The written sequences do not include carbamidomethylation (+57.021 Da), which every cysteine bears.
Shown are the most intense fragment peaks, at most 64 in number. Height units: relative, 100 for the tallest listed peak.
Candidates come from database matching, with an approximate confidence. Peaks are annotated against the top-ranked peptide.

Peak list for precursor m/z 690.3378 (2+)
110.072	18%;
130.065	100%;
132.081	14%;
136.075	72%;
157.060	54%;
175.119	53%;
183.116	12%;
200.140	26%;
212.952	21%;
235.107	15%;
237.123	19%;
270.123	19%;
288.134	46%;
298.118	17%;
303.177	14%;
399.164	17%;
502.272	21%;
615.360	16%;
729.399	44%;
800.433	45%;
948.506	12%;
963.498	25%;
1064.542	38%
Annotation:
y1	175.119
y2	303.177
y4	502.272
y5	615.360
y6	729.399
y7	800.433
y8	963.498
y9	1064.542
b2-H2O	298.118
b3-H2O	399.164
a2	288.134
internal-YA	235.107
immonium Y	136.075
Likeliest peptide: EWTYANIAQQR (prob. 0.99)
Chemical formula: C61H90N18O19

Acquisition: Sampled organism(s): Microbacterium sp. LEw-1055. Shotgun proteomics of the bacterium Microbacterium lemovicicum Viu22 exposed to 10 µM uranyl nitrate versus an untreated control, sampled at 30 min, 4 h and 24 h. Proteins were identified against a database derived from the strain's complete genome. Sample conditions: strain: Viu22. Protease for the digest: trypsin. The measurements were made on Q Exactive HF.